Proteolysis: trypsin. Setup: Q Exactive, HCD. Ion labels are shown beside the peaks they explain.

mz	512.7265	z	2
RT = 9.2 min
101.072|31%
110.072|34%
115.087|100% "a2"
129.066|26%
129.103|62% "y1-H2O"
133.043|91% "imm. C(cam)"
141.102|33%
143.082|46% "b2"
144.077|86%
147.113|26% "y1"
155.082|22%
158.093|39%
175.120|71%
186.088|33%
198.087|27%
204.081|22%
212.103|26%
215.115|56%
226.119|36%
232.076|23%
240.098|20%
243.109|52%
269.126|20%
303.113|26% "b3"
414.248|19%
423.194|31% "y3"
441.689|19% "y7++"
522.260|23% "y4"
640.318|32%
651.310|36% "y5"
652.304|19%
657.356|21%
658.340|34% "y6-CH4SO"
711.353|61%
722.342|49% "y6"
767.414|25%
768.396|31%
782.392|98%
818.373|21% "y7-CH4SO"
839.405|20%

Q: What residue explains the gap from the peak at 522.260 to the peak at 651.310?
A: The observed gap, 129.050, agrees with the residue mass of glutamate (E), 129.043.

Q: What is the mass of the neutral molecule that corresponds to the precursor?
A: 1023.438 Da [(m/z − 1.00728) × 2].

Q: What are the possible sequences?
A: AAC(cam)AEVM(ox)EK
Estimated confidence: very high
Also possible: nothing close